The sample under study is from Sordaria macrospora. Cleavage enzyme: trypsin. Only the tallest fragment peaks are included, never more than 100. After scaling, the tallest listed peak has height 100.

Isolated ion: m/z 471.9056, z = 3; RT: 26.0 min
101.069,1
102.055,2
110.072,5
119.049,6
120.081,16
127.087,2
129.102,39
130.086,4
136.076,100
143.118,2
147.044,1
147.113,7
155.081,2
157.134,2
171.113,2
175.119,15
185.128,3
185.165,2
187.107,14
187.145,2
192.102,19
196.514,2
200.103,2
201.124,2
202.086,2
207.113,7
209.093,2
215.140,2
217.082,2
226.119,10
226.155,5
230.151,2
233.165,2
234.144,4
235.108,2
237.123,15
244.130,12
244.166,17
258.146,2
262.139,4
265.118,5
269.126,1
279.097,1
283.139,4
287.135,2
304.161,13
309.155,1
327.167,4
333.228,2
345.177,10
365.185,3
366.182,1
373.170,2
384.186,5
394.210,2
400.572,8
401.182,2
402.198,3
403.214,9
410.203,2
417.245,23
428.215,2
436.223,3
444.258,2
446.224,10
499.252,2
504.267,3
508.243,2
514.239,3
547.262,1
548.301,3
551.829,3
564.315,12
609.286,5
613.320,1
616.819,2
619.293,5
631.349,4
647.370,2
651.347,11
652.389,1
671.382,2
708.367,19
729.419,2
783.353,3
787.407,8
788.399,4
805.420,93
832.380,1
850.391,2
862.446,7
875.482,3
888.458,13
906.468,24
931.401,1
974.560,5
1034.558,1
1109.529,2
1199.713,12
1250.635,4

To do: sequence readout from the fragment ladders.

Taking the precursor at m/z 471.9056 with its charge of 3+, we get a neutral mass of 1412.695 Da.

y ions: C-terminus first, starting mass water plus a proton (19.018):
y1 175.119: +156.101 = R
y2 304.161: +129.042 = E
y3 417.245: +113.084 = L/I
y4 564.315: +147.070 = F
y5 651.347: +87.032 = S
y6 708.367: +57.020 = G
y7 805.420: +97.053 = P
y8 906.468: +101.048 = T
y9 1034.558: +128.090 = K
y11 1250.635: +216.077 = possibly D + T, or E + S
From: last y ion; to: whole peptide (MH+); difference: 163.07 = Y

Reading from the N-terminal end, the b series starts at a proton (1.007):
b2 265.118: +264.111 = possibly T + Y
b4 508.243: +243.125 = possibly D + K, or R + S
b5 609.286: +101.043 = T
b(n) 850.391: +241.105 = a gap of unknown composition

From b 265.118, y 1250.635 and the neutral mass: 101.04 = T
From b 265.118, y 1034.558 and the neutral mass: 115.03 = D

This spectrum was matched to YTDKTPGSFIER, which has a computed mass of 1412.694 Da. The steps do not tell L from I, so the letters chosen there are not shown by the ladders.

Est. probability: 99%
Explained peaks: Y immonium = 136.076; y7 = 805.420; y8 = 906.468; y3 = 417.245; y6 = 708.367; F immonium = 120.081; a2 = 237.123; y1 = 175.119; y2 = 304.161; y8-18 = 888.458; y4 = 564.315; internal DK = 244.130; y5 = 651.347; internal TDK = 345.177; internal TDKT = 446.224; y7(2+) = 403.214; y7-18 = 787.407; internal SF-28 = 207.113; b2 = 265.118; b5 = 609.286; internal TDK-18 = 327.167; y11 = 1250.635; y7-17 = 788.399; internal PG-28 = 127.087; b4 = 508.243; internal PG = 155.081; b8 = 850.391; y7-18(2+) = 394.210; internal SF = 235.108; y2-17 = 287.135; internal TD = 217.082; E immonium = 102.055; internal KT = 230.151; y11-18(2+) = 616.819; y9 = 1034.558; b8-18 = 832.380; b10-17(2+) = 547.262